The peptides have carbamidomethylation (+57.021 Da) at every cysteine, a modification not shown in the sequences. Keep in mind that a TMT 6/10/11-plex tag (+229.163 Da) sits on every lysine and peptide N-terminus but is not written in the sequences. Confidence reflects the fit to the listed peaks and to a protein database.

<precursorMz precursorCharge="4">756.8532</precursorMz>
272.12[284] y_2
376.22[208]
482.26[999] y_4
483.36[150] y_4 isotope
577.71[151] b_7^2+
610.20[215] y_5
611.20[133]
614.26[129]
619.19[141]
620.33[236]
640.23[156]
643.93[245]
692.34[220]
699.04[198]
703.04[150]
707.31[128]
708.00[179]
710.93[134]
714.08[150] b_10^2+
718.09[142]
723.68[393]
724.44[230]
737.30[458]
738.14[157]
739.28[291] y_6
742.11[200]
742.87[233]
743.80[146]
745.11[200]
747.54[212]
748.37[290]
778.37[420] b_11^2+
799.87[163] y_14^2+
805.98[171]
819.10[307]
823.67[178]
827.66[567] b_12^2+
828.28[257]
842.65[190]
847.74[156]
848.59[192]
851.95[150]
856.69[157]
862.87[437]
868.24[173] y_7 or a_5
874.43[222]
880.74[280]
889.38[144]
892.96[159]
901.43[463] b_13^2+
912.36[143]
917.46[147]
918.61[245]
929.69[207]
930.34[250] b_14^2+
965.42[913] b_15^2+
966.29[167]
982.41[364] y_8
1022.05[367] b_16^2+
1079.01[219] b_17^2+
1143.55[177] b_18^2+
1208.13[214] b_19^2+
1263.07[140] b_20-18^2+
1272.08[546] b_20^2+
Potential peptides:
1. HFSQS[Phospho]EETGNEVFGALNEEQPLPR: tentative, 55%
2. HFS[Phospho]QSEETGNEVFGALNEEQPLPR: speculative, 35%
3. HFSQSEET[Phospho]GNEVFGALNEEQPLPR: speculative, 5%
Source protein: Ral GTPase-activating protein subunit alpha-1 (RALGAPA1, Q6GYQ0)
Species: Homo sapiens
Neutral mass: 3023.384 Da

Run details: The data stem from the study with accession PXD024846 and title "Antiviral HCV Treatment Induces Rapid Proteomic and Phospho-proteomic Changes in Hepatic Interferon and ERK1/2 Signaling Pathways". Sample source (organism): Homo sapiens. Sample conditions: material: liver biopsy; clinical group: chronic hepatitis C virus infection; treatment: before and after direct-acting antiviral therapy mixed in TMT plex. Spectra were acquired on Orbitrap Fusion. Fragment m/z values are accurate only to about 0.5.